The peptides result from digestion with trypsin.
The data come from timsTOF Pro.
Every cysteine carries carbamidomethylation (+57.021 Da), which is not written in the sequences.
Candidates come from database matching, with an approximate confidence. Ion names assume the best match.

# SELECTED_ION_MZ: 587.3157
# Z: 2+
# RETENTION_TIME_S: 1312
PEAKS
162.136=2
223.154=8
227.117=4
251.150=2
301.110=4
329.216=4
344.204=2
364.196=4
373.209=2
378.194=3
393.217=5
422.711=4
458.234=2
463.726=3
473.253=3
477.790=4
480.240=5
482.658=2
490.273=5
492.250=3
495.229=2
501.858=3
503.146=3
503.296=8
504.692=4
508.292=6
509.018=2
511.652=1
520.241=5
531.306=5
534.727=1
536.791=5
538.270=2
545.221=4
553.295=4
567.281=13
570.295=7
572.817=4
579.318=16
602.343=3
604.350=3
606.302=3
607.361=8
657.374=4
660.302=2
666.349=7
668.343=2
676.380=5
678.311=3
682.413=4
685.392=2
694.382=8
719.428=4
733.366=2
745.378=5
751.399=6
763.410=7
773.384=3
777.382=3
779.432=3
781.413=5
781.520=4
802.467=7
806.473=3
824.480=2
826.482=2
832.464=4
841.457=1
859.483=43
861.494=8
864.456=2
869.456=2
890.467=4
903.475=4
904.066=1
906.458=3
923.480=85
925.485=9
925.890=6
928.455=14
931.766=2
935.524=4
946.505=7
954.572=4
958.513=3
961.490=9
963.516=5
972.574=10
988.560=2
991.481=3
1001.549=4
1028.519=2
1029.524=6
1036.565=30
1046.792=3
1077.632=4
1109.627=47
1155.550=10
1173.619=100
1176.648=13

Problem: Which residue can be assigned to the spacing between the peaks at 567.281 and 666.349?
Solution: That is a gap of 99.068, so it matches valine (V) (residue mass 99.068).

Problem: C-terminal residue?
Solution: The residue is lysine (K).

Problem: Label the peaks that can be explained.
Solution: [(393.217, "y3 +M(+15.99)VK"), (480.240, "y4 +S"), (567.281, "y5 +S"), (666.349, "y6 +V"), (779.432, "y7 +L"), (923.480, "y9 +GS"), (1036.565, "y10 +I"), (251.150, "b2 +HI"), (508.292, "b5 +GSL"), (607.361, "b6 +V"), (694.382, "b7 +S"), (781.413, "b8 +S"), (928.455, "b9 +M(+15.99)"), (329.216, "y3-CH4SO"), (802.467, "y8-CH4SO"), (859.483, "y9-CH4SO"), (906.458, "y9-NH3"), (972.574, "y10-CH4SO"), (490.273, "b5-H2O"), (676.380, "b7-H2O"), (763.410, "b8-H2O"), (864.456, "b9-CH4SO"), (223.154, "a2")]

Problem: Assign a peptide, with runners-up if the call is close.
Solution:
1) HIGSLVSSM(+15.99)VK	0.99